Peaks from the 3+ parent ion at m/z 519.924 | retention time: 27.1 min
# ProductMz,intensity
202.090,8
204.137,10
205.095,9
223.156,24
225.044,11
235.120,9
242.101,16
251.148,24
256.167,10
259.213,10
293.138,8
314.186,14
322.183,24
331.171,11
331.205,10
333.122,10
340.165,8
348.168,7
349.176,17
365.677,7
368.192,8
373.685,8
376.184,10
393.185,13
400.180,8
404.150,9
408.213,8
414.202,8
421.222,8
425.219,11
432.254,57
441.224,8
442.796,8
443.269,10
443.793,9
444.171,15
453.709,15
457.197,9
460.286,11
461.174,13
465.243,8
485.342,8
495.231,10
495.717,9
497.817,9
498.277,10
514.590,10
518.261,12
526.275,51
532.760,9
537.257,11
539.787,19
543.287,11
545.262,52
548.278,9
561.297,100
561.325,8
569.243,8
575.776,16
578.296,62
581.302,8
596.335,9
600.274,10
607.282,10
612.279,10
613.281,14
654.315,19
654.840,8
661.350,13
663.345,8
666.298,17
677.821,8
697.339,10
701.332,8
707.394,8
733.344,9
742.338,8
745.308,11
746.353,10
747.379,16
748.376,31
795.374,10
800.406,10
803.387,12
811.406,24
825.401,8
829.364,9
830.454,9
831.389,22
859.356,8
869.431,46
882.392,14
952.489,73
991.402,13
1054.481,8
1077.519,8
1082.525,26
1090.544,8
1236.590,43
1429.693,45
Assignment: HIAFGYGPHTC[Carbamidomethyl]IGK
Confidence: 0.99
Could also be: n/a
Elemental formula: C71H104N20O18S
Calculated mass: 1556.7558 Da
Cleavages seen: 8 of 13
Organism: Caulobacter vibrioides
Measured neutral mass: 1556.750 Da
Assignments: y5 578.296, y10++ 545.262, b5 526.275, y8 869.431, y11 1236.590, a2 223.156, b3 322.183, b2 251.148, y12++ 654.315, internal PHTC[Carbamidomethyl]IG 666.298, y6-H2O++ 349.176, internal GPHT 393.185, y2 204.137, b11-H2O++ 612.279, y6-H2O 697.339, b7 746.353, y7-NH3 795.374, b12++ 677.821, b8-H2O 825.401, b7++ 373.685

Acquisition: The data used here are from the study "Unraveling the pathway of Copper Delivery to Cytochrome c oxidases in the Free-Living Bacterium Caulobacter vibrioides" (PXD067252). The sample was sourced from Caulobacter vibrioides NA1000. The peptides come from proteins digested with trypsin. Acquired on timsTOF Pro.